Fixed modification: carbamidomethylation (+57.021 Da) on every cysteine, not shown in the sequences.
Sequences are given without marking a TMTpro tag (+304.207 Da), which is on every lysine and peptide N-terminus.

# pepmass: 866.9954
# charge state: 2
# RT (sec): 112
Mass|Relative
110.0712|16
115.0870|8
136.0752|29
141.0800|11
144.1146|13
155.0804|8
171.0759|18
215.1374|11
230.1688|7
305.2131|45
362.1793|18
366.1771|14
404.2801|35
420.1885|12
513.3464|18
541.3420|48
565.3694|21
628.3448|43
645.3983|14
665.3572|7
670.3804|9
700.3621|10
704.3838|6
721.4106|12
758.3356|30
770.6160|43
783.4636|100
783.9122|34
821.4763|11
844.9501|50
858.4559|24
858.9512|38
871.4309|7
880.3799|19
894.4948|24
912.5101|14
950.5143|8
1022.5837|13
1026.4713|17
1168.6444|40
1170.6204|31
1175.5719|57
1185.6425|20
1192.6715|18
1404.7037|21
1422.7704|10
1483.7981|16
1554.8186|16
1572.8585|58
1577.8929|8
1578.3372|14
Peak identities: 565.3694 [y2 +NK] | 821.4763 [y4 +QQ] | 950.5143 [y5 +E] | 1192.6715 [y7 +EL] | 665.3572 [y8 2+ +H] | 404.2801 [b1 +V] | 541.3420 [b2 +H] | 670.3804 [b3 +E] | 783.4636 [b4 +L] | 912.5101 [b5 +E] | 1168.6444 [b7 +QQ] | 894.4948 [b5-H2O] | 513.3464 [a2] | 110.0712 [imm. H] | 305.2131 [intact tag]
Candidates:
#1 VHELEQQNK | 99%
Molecular formula: C63[13C]14H127N17[15N]4O23 | Precursor error: -0.1 ppm | Matched intensity: 35% | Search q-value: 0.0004 | Source protein: Neurofilament light polypeptide (NEFL, P07196) | Position in protein: 108-116 | Protein's organism: Homo sapiens | Neutral mass: 1731.976 Da

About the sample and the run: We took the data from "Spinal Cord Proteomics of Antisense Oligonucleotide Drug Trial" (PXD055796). Taxon: Homo sapiens. Experimental condition: run type: fraction series; material: spinal cord tissue; extract: high-pH reversed-phase peptide fraction; fraction: 58. Peptides were produced with trypsin as the protease. Instrument: Orbitrap Astral, HCD.